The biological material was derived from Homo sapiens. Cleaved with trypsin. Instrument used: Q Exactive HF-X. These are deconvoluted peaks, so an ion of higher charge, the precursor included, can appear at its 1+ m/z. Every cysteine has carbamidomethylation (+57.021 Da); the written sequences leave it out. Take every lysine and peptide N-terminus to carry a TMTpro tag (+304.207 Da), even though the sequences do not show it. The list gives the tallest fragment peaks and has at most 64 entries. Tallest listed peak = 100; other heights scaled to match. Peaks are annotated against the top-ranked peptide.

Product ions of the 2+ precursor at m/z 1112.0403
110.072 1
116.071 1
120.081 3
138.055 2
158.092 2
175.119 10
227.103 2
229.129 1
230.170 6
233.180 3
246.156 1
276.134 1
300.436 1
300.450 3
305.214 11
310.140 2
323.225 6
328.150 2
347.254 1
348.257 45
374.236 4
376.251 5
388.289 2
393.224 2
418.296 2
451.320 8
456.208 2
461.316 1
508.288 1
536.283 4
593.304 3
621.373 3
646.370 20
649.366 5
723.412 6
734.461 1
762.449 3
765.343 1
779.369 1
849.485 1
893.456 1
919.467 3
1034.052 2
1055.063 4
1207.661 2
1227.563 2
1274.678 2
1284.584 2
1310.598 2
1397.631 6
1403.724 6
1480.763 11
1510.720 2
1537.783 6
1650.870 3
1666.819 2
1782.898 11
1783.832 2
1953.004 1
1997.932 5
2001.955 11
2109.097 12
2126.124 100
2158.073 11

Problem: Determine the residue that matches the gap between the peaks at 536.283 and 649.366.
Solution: Between the peaks lies a gap of 113.083, matching leucine or isoleucine (L/I), for which the residue mass is 113.084.

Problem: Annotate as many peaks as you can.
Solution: 120.081 imm. F | 158.092 y1-17 | 175.119 y1 | 229.129 y2-17 | 246.156 y2 | 305.214 intact tag | 348.257 a1 | 376.251 b1 | 393.224 y3 | 508.288 a2 | 536.283 b2 | 593.304 y5 | 621.373 a3 | 649.366 b3 | 734.461 a4 | 762.449 b4 | 779.369 y7 | 849.485 b5 | 1227.563 y11 | 1310.598 y12-64 | 1397.631 y13-64 | 1510.720 y14-64 | 1783.832 y16-64

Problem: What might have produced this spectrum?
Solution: ACLISM(+15.99)GYDLGEAEFAR
Reliability: almost certain

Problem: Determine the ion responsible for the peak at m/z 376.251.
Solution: mz=376.251; ion=b1; description=the first residue (A), charge 1+

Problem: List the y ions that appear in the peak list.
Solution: y1, y2, y3, y5, y7 and y11.

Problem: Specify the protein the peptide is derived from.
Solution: Alpha-actinin-2 (ACTN2, P35609), residues 780 to 796.